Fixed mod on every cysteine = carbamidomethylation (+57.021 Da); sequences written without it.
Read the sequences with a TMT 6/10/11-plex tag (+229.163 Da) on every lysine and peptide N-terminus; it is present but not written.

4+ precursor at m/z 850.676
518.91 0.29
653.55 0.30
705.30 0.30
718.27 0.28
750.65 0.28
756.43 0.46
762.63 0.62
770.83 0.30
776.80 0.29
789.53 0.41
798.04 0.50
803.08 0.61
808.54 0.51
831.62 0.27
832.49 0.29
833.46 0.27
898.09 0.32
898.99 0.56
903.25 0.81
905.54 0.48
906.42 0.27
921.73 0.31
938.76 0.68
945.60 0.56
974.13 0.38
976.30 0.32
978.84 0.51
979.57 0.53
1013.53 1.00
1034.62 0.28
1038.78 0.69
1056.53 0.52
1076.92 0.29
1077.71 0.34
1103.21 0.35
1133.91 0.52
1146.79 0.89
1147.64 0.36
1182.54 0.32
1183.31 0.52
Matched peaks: 518.91 = b7^2+ | 832.49 = y22^3+ | 898.09 = b15^2+ | 903.25 = y15^2+ | 905.54 = b6 | 906.42 = b6 13C | 938.76 = y16^2+ | 974.13 = y17^2+ | 1038.78 = y18^2+ | 1103.21 = y19^2+ | 1146.79 = y20^2+ | 1182.54 = y21^2+
Candidate: SQAFLEMASEEAAVTMVNYYTPITPHLR via the M+1 peak
Conf.: speculative
Could also be: SQAFLEMASEEAAVTMVN[Deamidated]YYTPITPHLR (speculative); SQ[Deamidated]AFLEMASEEAAVTMVNYYTPITPHLR (speculative)
Observed mass: 3398.675 Da (M+1 peak)

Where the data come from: Sample species: Homo sapiens. Proteins were cut into peptides with trypsin. Run on Orbitrap Fusion Lumos, fragmented with CID. MS2 resolution: low (0.5 m/z tolerance).